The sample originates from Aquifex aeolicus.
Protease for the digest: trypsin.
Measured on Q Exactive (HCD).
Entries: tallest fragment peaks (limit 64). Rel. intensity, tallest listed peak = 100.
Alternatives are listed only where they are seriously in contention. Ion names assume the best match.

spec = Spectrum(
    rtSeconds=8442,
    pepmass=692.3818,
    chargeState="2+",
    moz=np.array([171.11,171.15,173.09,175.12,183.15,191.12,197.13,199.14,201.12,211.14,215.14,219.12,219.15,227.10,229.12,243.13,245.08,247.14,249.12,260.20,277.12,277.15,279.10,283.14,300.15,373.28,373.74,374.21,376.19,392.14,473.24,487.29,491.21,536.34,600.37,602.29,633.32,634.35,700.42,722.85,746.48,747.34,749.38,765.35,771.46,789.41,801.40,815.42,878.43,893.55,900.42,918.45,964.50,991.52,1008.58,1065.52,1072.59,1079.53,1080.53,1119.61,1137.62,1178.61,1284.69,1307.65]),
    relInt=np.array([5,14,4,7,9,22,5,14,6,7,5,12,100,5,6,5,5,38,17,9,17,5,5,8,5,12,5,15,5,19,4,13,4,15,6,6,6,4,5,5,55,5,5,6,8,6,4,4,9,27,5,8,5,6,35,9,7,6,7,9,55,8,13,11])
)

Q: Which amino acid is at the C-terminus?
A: Lysine, written K.

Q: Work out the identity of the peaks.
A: 183.15 -> int. PL-CO, 211.14 -> int. PL, 219.15 -> a2, 245.08 -> int. ED, 247.14 -> b2, 249.12 -> int. FE-CO, 260.20 -> y2, 277.12 -> int. FE, 277.15 -> int. LY, 373.28 -> y3, 373.74 -> y6(2+), 374.21 -> int. PLY, 376.19 -> b3, 392.14 -> int. FED, 473.24 -> int. DFPL, 487.29 -> int. PLYL, 491.21 -> b4, 536.34 -> y4, 600.37 -> int. PLYLL, 746.48 -> y6, 893.55 -> y7, 1008.58 -> y8, 1119.61 -> y9-H2O, 1137.62 -> y9, 1284.69 -> y10

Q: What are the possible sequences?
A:
#1 VFEDFPLYLLK (prob. 0.99)

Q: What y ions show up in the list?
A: y2, y3, y4, y6, y7, y8, y9 and y10.